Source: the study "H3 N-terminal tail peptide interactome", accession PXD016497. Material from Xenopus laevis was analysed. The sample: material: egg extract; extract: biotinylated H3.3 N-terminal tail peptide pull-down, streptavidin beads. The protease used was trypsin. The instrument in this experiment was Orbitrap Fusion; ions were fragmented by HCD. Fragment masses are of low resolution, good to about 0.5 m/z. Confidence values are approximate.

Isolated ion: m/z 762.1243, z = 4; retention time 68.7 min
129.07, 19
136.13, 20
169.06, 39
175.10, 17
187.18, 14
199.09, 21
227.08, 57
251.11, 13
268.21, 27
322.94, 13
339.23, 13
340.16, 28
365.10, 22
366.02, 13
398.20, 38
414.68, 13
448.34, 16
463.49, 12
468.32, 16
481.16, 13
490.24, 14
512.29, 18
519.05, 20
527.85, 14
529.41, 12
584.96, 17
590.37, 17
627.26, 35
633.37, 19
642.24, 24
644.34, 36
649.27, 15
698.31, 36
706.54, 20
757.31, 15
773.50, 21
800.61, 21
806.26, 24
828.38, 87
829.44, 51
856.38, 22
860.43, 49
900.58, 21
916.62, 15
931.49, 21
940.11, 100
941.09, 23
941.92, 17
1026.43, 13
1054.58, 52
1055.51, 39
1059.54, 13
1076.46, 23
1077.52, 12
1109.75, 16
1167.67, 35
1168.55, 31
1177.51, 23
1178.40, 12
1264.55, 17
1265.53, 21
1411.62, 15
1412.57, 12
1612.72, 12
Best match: IRPNYLAPELPAVAEFSTSESMGHSADR
Assignment confidence: confident
Modifications: none | Theoretical neutral mass: 3044.4662 Da | Error: +0.6 ppm | Matched intensity: 54% | Taxon: Xenopus laevis | Precursor neutral mass: 3044.468 Da | Stretches of unproven order: I1-N4, L6-A7, P11-V13, A14-E15, S19-E20, S21-M22, G23-H24, S25-D27
Peak assignments:
y1: 175.10
y4: 448.34
y6: 642.24
y8: 860.43
y10: 1076.46
y11: 1177.51
y12: 1264.55
y13: 1411.62
y13 2+: 706.54
y15 2+: 806.26
y18 2+: 940.11
y18 3+: 627.26
y21 2+: 1109.75
b4: 481.16
b5: 644.34
b5 2+: 322.94
b7: 828.38
b7 2+: 414.68
b8 2+: 463.49
b9: 1054.58
b9 2+: 527.85
b10: 1167.67
a3: 339.23
Y immonium: 136.13
b7 13C: 829.44
b9 13C: 1055.51
y10 13C: 1077.52
b10 13C: 1168.55
y11 13C: 1178.40
y13 13C: 1412.57